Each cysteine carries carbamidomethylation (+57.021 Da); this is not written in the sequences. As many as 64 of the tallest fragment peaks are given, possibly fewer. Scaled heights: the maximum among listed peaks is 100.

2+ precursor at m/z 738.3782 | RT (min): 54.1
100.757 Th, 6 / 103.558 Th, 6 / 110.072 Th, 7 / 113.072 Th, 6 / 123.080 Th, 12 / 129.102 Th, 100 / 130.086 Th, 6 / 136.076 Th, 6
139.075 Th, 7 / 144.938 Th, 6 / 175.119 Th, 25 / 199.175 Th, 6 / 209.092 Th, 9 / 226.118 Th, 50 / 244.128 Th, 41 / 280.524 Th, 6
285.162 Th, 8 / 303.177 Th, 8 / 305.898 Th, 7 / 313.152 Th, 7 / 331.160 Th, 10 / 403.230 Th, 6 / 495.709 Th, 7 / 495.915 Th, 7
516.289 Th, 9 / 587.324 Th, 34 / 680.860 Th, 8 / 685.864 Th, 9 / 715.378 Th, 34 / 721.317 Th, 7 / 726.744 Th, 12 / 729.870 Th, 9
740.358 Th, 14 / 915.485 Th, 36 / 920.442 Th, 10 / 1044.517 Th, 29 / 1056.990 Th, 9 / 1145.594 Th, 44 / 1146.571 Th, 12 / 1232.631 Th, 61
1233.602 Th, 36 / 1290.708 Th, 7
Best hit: N[Deamidated]KSTESLQANVQR [confident, 99%]
PTMs: deamidation on N1 | Formula: C59H102N20O24 | Error: +2.9 ppm | Share of listed intensity explained: 37% | Bonds covered: 8 of 12 | From protein: Large ribosomal subunit protein eL13 (RPL13, P26373) | Protein positions: 104-116 | Residues the ladder does not order: T4-L7, N10-V11
Interpreted peaks:
175.119: y1
303.177: y2
516.289: y4
587.324: y5
715.378: y6
1145.594: y10
680.860: y12^2+
244.128: b2
331.160: b3
226.118: b2-H2O
313.152: b3-H2O

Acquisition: Species sampled: Homo sapiens. Sample details: strain: primary erythroid progenitor (CFU-E) cells; material: whole cell lysate; clinical group: healthy donor; treatment: unstimulated, growth factor deprived; method: label-free LC-MS/MS, Q Exactive. Enzymatic digestion was performed using trypsin. The fragments were produced by HCD.